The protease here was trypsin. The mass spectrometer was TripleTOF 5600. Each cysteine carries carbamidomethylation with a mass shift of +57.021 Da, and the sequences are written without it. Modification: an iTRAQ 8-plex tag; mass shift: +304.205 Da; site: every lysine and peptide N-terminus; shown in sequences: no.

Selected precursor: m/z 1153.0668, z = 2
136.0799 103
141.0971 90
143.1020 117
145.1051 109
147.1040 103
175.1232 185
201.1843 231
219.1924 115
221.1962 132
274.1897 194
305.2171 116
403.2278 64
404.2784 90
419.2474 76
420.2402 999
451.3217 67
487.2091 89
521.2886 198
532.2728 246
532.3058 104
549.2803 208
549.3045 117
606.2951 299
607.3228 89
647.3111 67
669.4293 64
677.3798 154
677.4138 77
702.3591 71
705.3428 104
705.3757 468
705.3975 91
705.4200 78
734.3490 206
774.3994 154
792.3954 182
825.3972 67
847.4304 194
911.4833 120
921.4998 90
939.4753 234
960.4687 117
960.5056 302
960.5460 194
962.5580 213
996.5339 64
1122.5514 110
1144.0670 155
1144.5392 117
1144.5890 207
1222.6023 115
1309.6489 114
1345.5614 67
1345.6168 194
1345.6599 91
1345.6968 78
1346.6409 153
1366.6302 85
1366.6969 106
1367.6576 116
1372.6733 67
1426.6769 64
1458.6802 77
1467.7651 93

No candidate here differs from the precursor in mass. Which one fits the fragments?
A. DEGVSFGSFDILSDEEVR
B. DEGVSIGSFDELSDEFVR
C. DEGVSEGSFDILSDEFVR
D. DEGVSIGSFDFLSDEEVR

Choose A, DEGVSFGSFDILSDEEVR. Count the b and y ions that match: 17 for A, 6 for B, 6 for C and 11 for D.

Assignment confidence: almost certain, 99%
Assigned peaks: 274.1897 y2 | 403.2278 y3 | 532.2728 y4 | 647.3111 y5 | 847.4304 y7 | 960.5056 y8 | 1222.6023 y10 | 1309.6489 y11 | 1366.6302 y12 | 420.2402 b1 | 549.2803 b2 | 606.2951 b3 | 705.3757 b4 | 792.3954 b5 | 939.4753 b6 | 1345.6168 b10 | 1458.6802 b11 | 774.3994 b5-H2O | 521.2886 a2 | 677.3798 a4 | 911.4833 a6 | 1144.0670 p-H2O^2 | 1144.5392 p-NH3^2